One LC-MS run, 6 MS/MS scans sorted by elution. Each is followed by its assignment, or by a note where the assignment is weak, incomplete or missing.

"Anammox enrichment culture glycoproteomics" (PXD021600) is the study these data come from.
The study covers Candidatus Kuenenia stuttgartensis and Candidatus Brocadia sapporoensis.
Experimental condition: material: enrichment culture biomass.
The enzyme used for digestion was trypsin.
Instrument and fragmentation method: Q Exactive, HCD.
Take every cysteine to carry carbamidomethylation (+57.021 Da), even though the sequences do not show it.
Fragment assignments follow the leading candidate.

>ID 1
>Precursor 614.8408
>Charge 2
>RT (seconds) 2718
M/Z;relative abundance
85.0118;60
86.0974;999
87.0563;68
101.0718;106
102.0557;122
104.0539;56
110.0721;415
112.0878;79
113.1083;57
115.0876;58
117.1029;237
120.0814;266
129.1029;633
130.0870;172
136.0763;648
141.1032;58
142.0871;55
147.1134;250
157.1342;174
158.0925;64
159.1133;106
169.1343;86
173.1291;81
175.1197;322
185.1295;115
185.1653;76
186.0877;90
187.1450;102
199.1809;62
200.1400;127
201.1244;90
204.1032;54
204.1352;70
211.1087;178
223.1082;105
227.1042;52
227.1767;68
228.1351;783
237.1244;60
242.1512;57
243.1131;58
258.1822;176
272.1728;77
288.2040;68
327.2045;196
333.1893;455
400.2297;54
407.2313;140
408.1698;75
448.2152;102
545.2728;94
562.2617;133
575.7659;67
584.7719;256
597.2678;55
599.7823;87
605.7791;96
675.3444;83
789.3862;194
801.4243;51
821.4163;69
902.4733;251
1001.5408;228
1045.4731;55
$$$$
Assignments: 175.1197 = y1 +R, 333.1893 = y3 +GT, 448.2152 = y4 +N[Deamidated], 562.2617 = y5 +N, 675.3444 = y6 +I, 789.3862 = y7 +N, 902.4733 = y8 +L, 1001.5408 = y9 +V, 228.1351 = b2 +VQ, 327.2045 = b3 +V, 158.0925 = y1-NH3, 211.1087 = b2-NH3, 200.1400 = a2, 86.0974 = immonium L/I, 87.0563 = immonium N, 101.0718 = immonium Q, 112.0878 = immonium R-NH3
Matches:
1. VQVLNINN[Deamidated]GTR (confidence 0.99)
Mods: deamidation on N8
Elemental formula: C51H89N17O18
Monoisotopic mass: 1227.6571 Da

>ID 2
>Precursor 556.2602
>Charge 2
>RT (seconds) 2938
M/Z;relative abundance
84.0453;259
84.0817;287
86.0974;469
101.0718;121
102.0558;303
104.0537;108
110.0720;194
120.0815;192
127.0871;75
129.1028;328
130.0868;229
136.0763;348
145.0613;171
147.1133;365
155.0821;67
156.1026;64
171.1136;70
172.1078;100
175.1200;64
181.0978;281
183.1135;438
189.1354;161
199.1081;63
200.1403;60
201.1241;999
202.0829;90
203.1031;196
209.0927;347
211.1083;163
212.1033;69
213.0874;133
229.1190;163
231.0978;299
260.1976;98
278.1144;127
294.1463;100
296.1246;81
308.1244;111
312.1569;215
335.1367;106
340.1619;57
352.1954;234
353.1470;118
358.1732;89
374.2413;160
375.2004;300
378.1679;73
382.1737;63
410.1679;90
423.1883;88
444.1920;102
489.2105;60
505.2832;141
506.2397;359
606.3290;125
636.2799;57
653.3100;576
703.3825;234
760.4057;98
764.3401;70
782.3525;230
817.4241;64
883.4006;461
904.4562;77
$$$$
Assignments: 189.1354 = y1 +R[Methyl], 375.2004 = y3 +GE, 506.2397 = y4 +M, 653.3100 = y5 +F, 782.3525 = y6 +E, 883.4006 = y7 +T, 229.1190 = b2 +EV, 172.1078 = y1-NH3, 358.1732 = y3-NH3, 489.2105 = y4-NH3, 636.2799 = y5-NH3, 764.3401 = y6-H2O, 211.1083 = b2-H2O, 312.1569 = b3-H2O, 102.0558 = a1, 201.1241 = a2, 378.1679 = int. TEF, 84.0453 = immonium E-H2O, 104.0537 = immonium M, 120.0815 = immonium F
Matches:
1. EVTEFMGER[Methyl] (confidence 0.75)
2. EVTEFMGE[Methyl]R (confidence 0.15)
These differ only in where the modification sits.
Species: Kuenenia stuttgartiensis

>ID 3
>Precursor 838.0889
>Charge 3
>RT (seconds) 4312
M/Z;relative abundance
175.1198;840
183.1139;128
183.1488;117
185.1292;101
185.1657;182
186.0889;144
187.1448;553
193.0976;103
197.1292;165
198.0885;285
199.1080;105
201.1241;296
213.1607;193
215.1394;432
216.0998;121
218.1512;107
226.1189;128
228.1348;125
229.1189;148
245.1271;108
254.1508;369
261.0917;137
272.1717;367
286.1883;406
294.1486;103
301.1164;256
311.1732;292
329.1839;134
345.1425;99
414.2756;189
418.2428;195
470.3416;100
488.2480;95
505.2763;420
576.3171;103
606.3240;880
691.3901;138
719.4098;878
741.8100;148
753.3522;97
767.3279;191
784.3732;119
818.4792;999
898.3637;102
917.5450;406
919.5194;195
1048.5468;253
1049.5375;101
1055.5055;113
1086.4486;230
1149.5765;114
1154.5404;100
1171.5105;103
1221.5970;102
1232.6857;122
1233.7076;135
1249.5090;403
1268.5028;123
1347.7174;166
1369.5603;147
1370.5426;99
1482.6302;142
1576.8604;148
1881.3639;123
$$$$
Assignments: 175.1198 = y1 +R, 418.2428 = y4 +GVS, 505.2763 = y5 +S, 606.3240 = y6 +T, 719.4098 = y7 +I, 818.4792 = y8 +V, 917.5450 = y9 +V, 1232.6857 = y12 +SDI, 1347.7174 = y13 +D, 1576.8604 = y15 +TK, 215.1394 = b2 +IT, 1482.6302 = b14, 245.1271 = y2-NH3, 488.2480 = y5-NH3, 197.1292 = b2-H2O, 254.1508 = b3-H2O, 187.1448 = a2, 185.1657 = int. IV-CO, 201.1241 = int. DI-CO, 213.1607 = int. IV, 229.1189 = int. DI, 301.1164 = int. GAN[Deamidated]G, 345.1425 = int. TGAN[Deamidated]
Matches:
1. ITGAN[Deamidated]GYEETKDSDIVVITSGVSR (confidence 0.90)
Mods: deamidation on N5
Elemental formula: C106H174N28O42
Monoisotopic mass: 2511.2340 Da
Species: Kuenenia stuttgartiensis

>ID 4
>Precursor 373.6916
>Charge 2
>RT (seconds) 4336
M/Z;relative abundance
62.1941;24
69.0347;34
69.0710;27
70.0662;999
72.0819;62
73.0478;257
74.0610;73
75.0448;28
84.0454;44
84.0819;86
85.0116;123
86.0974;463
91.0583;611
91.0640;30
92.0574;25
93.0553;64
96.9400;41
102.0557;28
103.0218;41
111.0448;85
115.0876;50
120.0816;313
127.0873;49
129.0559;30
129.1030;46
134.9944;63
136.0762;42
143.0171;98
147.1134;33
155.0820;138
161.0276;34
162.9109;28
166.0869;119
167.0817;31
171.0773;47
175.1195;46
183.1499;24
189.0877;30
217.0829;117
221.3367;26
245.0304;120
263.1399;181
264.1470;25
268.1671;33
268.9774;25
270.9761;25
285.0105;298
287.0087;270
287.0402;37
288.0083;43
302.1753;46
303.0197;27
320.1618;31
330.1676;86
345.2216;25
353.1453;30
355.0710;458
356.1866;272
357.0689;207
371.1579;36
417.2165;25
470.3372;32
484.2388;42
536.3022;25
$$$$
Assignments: 166.0869 = y1 +F, 263.1399 = y2 +P, 320.1618 = y3 +G, 417.2165 = y4 +P, 217.0829 = b2 +TD, 330.1676 = b3 +L, 484.2388 = b5 +PG, 74.0610 = a1, 189.0877 = a2, 302.1753 = a3, 268.1671 = int. LPG, 70.0662 = immonium P, 86.0974 = immonium L/I, 120.0816 = immonium F
Matches:
1. TDLPGPF (confidence 0.45)
2. another sequence or form (confidence 0.55)

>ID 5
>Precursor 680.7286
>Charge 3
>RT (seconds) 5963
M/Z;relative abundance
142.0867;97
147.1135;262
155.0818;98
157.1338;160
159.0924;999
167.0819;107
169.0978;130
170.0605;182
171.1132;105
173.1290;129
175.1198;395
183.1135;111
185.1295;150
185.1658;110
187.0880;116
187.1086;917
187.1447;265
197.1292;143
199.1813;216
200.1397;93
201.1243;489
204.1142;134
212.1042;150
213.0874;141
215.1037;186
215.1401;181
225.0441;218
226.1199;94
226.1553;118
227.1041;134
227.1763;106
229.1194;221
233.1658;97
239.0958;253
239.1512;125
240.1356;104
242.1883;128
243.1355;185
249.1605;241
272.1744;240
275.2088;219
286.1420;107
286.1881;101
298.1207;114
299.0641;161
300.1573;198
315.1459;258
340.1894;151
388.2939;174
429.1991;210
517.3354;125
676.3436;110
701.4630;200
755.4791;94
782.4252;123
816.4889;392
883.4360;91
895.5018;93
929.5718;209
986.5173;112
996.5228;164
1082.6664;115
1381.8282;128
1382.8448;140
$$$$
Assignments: 147.1135 = y1 +K, 275.2088 = y2 +K, 388.2939 = y3 +I, 517.3354 = y4 +E, 701.4630 = y6 +AL, 816.4889 = y7 +D, 929.5718 = y8 +L, 1381.8282 = y12, 755.4791 = y13++ +K, 215.1037 = b2 +DV, 883.4360 = b7, 996.5228 = b8 +L, 187.1086 = a2, 300.1573 = int. LDA, 340.1894 = int. PEL, 429.1991 = int. DALE, 159.0924 = immonium W
Matches:
1. DVWQKPELLLDALEIKK as its M+2 isotope (confidence 0.99)
Mods: none
Elemental formula: C95H156N22O27
Monoisotopic mass: 2037.1510 Da
Species: Kuenenia stuttgartiensis

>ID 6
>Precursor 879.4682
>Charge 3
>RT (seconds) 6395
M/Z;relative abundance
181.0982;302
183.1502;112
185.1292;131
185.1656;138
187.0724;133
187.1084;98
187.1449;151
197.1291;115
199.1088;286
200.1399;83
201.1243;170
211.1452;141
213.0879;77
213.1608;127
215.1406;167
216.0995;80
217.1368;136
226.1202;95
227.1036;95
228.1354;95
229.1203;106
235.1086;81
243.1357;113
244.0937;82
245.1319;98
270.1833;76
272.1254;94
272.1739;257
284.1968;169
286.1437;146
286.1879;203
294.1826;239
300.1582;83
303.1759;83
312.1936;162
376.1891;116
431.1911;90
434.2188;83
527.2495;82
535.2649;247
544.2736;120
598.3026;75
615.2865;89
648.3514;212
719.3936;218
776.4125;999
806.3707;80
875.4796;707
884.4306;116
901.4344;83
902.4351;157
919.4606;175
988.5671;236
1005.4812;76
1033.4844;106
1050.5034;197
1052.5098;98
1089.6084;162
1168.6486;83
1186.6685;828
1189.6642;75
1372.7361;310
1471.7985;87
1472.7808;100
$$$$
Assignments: 303.1759 = y2 +QR, 434.2188 = y3 +M, 535.2649 = y4 +T, 648.3514 = y5 +L, 719.3936 = y6 +A, 776.4125 = y7 +G, 875.4796 = y8 +V, 988.5671 = y9 +I, 1089.6084 = y10 +T, 1186.6685 = y11 +P, 1372.7361 = y13 +GE, 1471.7985 = y14 +V, 431.1911 = b4, 544.2736 = b5 +I, 806.3707 = b7 +DF, 919.4606 = b8 +L, 1050.5034 = b9 +M, 1168.6486 = y11-H2O, 527.2495 = b5-NH3, 901.4344 = b8-H2O, 902.4351 = b8-NH3, 1033.4844 = b9-NH3, 181.0982 = int. PT-H2O, 185.1292 = int. AL, 185.1656 = int. IV-CO, 187.0724 = int. GE, 187.1449 = int. TI-CO, 197.1291 = int. TI-H2O, 199.1088 = int. PT, 200.1399 = int. NI-CO, 201.1243 = int. ID-CO, 213.1608 = int. IV, 215.1406 = int. TI, 216.0995 = int. TN, 217.1368 = int. LM-CO, 227.1036 = int. EP, 228.1354 = int. NI, 229.1203 = int. ID, 245.1319 = int. LM, 270.1833 = int. IVG, 294.1826 = int. PTI-H2O, 312.1936 = int. PTI, 376.1891 = int. IDF
Matches:
1. TTNNIDFLMIVGEPTIVGALTMQR as its M+2 isotope (confidence 0.99)
Mods: none
Elemental formula: C115H192N30O36S2
Monoisotopic mass: 2633.3557 Da